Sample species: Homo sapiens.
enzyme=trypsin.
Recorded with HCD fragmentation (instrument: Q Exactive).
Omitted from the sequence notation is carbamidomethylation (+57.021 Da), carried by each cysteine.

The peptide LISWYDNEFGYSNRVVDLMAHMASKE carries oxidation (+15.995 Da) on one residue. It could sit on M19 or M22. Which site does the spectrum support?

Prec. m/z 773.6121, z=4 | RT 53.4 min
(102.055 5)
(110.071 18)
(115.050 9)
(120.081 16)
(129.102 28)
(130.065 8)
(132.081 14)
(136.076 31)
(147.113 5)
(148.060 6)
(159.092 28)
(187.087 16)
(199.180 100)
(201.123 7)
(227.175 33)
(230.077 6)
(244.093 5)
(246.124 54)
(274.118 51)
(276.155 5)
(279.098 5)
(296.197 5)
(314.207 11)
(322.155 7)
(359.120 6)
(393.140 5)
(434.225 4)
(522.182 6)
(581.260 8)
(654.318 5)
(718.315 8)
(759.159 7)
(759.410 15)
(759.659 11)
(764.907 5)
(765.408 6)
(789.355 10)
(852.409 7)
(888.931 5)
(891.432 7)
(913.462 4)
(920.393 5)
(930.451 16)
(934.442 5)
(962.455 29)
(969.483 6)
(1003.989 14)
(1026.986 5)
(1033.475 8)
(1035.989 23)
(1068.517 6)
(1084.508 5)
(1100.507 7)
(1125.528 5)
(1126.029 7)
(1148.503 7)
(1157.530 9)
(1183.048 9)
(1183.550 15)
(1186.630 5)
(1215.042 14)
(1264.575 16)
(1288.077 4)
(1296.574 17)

With the modification on M22 there is a fit to y5 at 581.260, y6 at 718.315 and y7 at 789.355; with it on M19 there is not. The modification resides on M22; written in full, LISWYDNEFGYSNRVVDLMAHM(+15.99)ASKE.

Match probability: 0.99
Peak annotations: 102.055 immonium E | 110.071 immonium H | 120.081 immonium F | 136.076 immonium Y | 148.060 y1 | 159.092 immonium W | 199.180 a2 | 201.123 int IS | 227.175 b2 | 230.077 int DN | 244.093 int NE | 246.124 int SW-CO | 274.118 int SW | 276.155 y2 | 279.098 int YD | 296.197 b3-H2O | 314.207 b3 | 359.120 int DNE | 393.140 int YDN | 434.225 y4 | 522.182 int YDNE | 581.260 y5 | 654.318 y6-CH4SO | 718.315 y6 | 789.355 y7 | 852.409 y15++ | 920.393 y8 | 930.451 y17-CH4SO++ | 962.455 y17++ | 969.483 y9-CH4SO | 1003.989 y18-CH4SO++ | 1026.986 y18-H2O++ | 1033.475 y9 | 1035.989 y18++ | 1068.517 y19-CH4SO++ | 1084.508 y10-CH4SO | 1100.507 y19++ | 1125.528 y20-CH4SO++ | 1126.029 y20-CH4SO++ iso1 | 1148.503 y10 | 1157.530 y20++ | 1183.048 y21-CH4SO++ | 1183.550 y21-CH4SO++ iso1 | 1215.042 y21++ | 1264.575 y22-CH4SO++ | 1296.574 y22++